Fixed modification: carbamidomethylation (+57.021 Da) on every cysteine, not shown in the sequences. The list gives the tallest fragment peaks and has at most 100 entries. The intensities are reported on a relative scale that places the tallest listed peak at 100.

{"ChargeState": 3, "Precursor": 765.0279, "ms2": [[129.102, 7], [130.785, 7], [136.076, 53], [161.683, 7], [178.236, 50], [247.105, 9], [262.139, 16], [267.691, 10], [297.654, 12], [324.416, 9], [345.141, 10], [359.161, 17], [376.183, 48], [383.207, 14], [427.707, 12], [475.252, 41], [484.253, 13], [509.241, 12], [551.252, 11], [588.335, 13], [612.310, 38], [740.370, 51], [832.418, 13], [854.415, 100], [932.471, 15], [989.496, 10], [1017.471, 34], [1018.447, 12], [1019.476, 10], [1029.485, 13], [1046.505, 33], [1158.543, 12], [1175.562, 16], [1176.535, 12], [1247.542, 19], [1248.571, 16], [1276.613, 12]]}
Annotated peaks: 262.139 = y2 +DK; 376.183 = y3 +N; 475.252 = y4 +V; 588.335 = y5 +I; 932.471 = y8 +TQD; 1046.505 = y9 +N; 1175.562 = y10 +E; 1276.613 = y11 +T; 383.207 = b3 +RPE; 484.253 = b4 +T; 612.310 = b5 +Q; 740.370 = b6 +Q; 854.415 = b7 +N; 427.707 = b7(2+); 1017.471 = b8 +Y; 509.241 = b8(2+); 129.102 = y1-H2O; 359.161 = y3-NH3; 1029.485 = y9-NH3; 1158.543 = y10-NH3; 297.654 = b5-H2O(2+); 551.252 = b9-NH3(2+); 345.141 = TEN internal; 136.076 = Imm-Y
Potential peptides:
1) RPETQQNYTENTQDIVNDK: 99%
Modifications: none
Chemical formula: C94H149N29O38
Mass error: +0.0 ppm
Explained intensity: 77%
Backbone bonds with an ion: 13 of 18
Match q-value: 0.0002
Protein: Uncharacterized protein LOC113496067 (LOC113496067, A0A7E5VRR3)
Position in protein: 1790-1808
Neutral mass: 2292.062 Da
Stretches of unproven order: R1-E3, T12-D14, D18-K19

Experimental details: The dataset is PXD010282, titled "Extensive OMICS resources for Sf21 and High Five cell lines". Organisms in this study: Spodoptera frugiperda and Trichoplusia ni. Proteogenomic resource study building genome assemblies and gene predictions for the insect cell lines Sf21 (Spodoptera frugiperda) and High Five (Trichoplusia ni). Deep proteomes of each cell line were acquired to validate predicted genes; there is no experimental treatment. Recorded for this sample: strain: High Five; material: cells; extract: tryptic peptides, high pH reversed-phase prefractionated; method: MaxQuant Andromeda peak list, HCD FTMS. Protease: trypsin. Processing: isotope clusters collapsed and converted to charge 1; other peaks left as measured.